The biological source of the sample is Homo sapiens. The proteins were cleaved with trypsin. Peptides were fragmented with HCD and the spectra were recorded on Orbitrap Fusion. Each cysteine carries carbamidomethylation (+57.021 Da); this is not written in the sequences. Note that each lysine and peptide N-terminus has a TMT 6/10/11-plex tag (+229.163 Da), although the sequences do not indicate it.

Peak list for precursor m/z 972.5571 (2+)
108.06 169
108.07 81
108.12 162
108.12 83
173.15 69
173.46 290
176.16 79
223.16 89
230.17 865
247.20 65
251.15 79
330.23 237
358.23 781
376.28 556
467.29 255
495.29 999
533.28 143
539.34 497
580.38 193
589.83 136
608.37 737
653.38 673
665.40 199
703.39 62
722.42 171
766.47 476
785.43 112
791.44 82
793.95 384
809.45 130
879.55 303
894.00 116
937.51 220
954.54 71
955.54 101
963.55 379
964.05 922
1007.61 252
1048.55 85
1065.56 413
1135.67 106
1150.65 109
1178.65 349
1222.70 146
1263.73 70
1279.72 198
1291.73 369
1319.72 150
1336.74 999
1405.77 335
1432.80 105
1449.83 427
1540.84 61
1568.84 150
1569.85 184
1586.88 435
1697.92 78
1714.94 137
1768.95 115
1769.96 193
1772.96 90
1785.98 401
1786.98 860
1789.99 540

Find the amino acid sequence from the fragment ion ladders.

The precursor's neutral mass is 1943.100 Da, given m/z 972.5571 and charge 2+.

Beginning at water plus a proton (19.018), read the y ions from the C-terminus:
y1 376.28: +357.26 = K(+229.16)
y2 539.34: +163.06 = Y
y3 653.38: +114.04 = N
y4 766.47: +113.09 = L/I
y5 879.55: +113.08 = L/I
y6 1007.61: +128.06 = Q
y7 1135.67: +128.06 = Q
y8 1222.70: +87.03 = S
y9 1279.72: +57.02 = G
y10 1336.74: +57.02 = G
y11 1449.83: +113.09 = L/I
y12 1586.88: +137.05 = H
The last y ion falls 357.23 short of MH+, which corresponds to Q with the terminal +229.16

b ions, from the N-terminus, starting at a proton (1.007):
b1 358.23: +357.22 = Q with the terminal +229.16
b2 495.29: +137.06 = H
b3 608.37: +113.08 = L/I
b4 665.40: +57.03 = G
b5 722.42: +57.02 = G
b6 809.45: +87.03 = S
b7 937.51: +128.06 = Q
b8 1065.56: +128.05 = Q
b9 1178.65: +113.09 = L/I
b10 1291.73: +113.08 = L/I
b11 1405.77: +114.04 = N
b12 1568.84: +163.07 = Y
From the end of the b ladder to the whole peptide (MH+, less water): 357.26 = K(+229.16)

The spectrum is assigned to QHLGGSQQLLNYK, calculated mass 1943.099 Da. Caveat: nothing in these steps tells L from I.

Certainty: 99%
Fragment assignments: internal-HL-CO (223.16), tag ion (230.17), internal-HL (251.15), a1 (330.23), b1 (358.23), y1 (376.28), a2 (467.29), b2 (495.29), b8^2+ (533.28), y2 (539.34), a3 (580.38), b9^2+ (589.83), b3 (608.37), y3 (653.38), b4 (665.40), b11^2+ (703.39), b5 (722.42), y4 (766.47), y12-NH3^2+ (785.43), b6-H2O (791.44), y12^2+ (793.95), b6 (809.45), y5 (879.55), b7 (937.51), prec-H2O^2+ (963.55), prec-NH3^2+ (964.05), y6 (1007.61), b8 (1065.56), y7 (1135.67), a9 (1150.65), b9 (1178.65), y8 (1222.70), y9 (1279.72), b10 (1291.73), y10-NH3 (1319.72), y10 (1336.74), b11 (1405.77), y11-NH3 (1432.80), y11 (1449.83), a12 (1540.84), b12 (1568.84), y12-NH3 (1569.85), y12 (1586.88)